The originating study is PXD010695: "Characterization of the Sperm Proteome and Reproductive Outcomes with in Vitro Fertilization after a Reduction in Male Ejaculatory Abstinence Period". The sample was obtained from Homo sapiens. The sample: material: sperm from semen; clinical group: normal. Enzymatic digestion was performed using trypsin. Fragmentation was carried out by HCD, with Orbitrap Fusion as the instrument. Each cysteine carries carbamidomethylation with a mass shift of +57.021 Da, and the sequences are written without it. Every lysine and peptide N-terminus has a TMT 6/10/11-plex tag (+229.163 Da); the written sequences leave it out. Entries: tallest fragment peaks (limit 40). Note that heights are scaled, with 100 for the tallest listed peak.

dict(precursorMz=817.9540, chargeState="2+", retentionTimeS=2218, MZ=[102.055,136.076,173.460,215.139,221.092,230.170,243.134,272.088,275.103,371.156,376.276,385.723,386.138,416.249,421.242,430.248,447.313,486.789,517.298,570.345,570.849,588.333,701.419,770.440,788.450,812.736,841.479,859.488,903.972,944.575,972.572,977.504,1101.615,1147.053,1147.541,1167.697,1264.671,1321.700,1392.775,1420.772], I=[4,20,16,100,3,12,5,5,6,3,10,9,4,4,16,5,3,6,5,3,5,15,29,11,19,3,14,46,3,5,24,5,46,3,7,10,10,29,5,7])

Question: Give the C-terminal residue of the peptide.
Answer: V = valine.

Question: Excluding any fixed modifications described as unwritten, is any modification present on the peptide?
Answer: No reportable modification.

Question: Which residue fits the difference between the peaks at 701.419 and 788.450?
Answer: A difference of 87.031 is observed; it matches serine (S), residue mass 87.032.

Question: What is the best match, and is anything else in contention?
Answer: WTAISALEYGVPV
Confidence: confident, 99%

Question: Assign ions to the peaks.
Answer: 102.055 [immonium E], 136.076 [immonium Y], 215.139 [y2], 221.092 [internal-YG], 230.170 [whole tag], 243.134 [internal-LE], 416.249 [b1], 517.298 [b2], 588.333 [b3], 701.419 [b4], 770.440 [b5-18], 788.450 [b5], 841.479 [b6-18], 859.488 [b6], 944.575 [a7], 972.572 [b7], 1101.615 [b8], 1264.671 [b9], 1321.700 [b10], 1392.775 [a11], 1420.772 [b11]

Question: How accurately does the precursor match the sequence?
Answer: Theoretical m/z 817.9532; mass error +1.0 ppm.